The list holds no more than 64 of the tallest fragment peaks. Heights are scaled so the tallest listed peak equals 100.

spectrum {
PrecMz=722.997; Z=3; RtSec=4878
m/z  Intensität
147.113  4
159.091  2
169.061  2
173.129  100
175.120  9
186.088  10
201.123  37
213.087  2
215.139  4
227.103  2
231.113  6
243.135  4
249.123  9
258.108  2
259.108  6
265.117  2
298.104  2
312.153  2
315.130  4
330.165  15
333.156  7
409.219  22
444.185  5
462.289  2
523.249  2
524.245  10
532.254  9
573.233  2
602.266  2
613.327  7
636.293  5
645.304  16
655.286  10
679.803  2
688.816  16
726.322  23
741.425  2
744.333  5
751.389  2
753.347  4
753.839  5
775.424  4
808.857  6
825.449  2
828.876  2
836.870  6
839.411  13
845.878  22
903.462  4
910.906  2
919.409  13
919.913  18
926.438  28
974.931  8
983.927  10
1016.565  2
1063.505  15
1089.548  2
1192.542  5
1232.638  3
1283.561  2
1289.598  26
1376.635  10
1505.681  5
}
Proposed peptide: SIEFGQESPEHSLAMDFSR (99%)
PTMs: none; Source protein: Microtubule-associated protein 1B (Map1b, P15205); Location: 1639-1657; Organism: Rattus norvegicus; Order not fixed by the main ion series: S1-I2, G5-Q6, F17-S18
Explained peaks:
a2+ 173.129
y1+ 175.120
internal-GQ 186.088
b2+ 201.123
internal-IE-CO 215.139
internal-PE 227.103
internal-IE 243.135
internal-QE 258.108
b3-H2O+ 312.153
internal-GQE 315.130
b3+ 330.165
internal-FGQ 333.156
y3+ 409.219
y9-H2O++ 523.249
y4+ 524.245
y9++ 532.254
y11-H2O++ 636.293
y11++ 645.304
y5+ 655.286
y12-H2O++ 679.803
y12++ 688.816
y6+ 726.322
y13-H2O++ 744.333
y13++ 753.347
y14-NH3++ 808.857
y15-H2O++ 836.870
y7+ 839.411
y15++ 845.878
y16-NH3++ 910.906
y16++ 919.409
y16++ 13C 919.913
y8+ 926.438
y17-H2O++ 974.931
y17++ 983.927
y9+ 1063.505
y10+ 1192.542
y11+ 1289.598
y12+ 1376.635
y13+ 1505.681

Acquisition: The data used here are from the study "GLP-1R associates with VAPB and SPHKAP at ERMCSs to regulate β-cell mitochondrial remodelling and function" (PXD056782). Organism of origin: Rattus norvegicus. Sample details: material: beta cell line (insulinoma cells); extract: anti-FLAG co-immunoprecipitate, on-bead tryptic digest. Peptides were generated by digestion with trypsin. Data were collected with HCD fragmentation on Q Exactive.